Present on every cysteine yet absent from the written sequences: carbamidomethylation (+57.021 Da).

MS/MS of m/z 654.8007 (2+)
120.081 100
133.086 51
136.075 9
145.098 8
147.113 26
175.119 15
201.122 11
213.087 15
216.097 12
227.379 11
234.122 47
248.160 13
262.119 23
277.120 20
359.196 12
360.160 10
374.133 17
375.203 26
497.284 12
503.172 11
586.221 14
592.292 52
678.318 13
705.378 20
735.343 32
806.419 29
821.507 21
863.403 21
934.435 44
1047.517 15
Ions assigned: y1 +K at 147.113 | y2 +T at 248.160 | y5 +SQE at 592.292 | y6 +L at 705.378 | y7 +T at 806.419 | b3 +(-17.03)-QDF at 374.133 | b4 +E at 503.172 | y3-18 at 359.196 | b5-18 at 586.221 | internal LS at 201.122 | internal SQ at 216.097 | internal FE at 277.120 | immonium F at 120.081
Top hit: (-17.03)-QDFETLSQETK (prob. 99%)
PTMs: cyclisation to pyroglutamate on the N-terminus
Molecular formula: C56H85N13O23
Theoretical neutral mass: 1307.5881 Da
Bond coverage: 6 of 10
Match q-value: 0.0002
Precursor neutral mass: 1307.587 Da
Stretches of unproven order: Q1-F3, S7-E9
Probably mixed in: NFIAQGPYENR, 2+, precursor 654.82. Ions: y1 at 175.119 | b2 at 262.119 | b3 at 375.203 | y5 at 678.318 | y6 at 735.343 | y7 at 863.403 | y8 at 934.435 | y9 at 1047.517

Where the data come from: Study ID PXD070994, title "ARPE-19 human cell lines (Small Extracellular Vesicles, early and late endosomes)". The sample comes from Homo sapiens. Recorded for this sample: strain: ARPE-19; material: late endosomes; genotype: wild type. The digesting enzyme was trypsin. The peptides were measured on Q Exactive HF.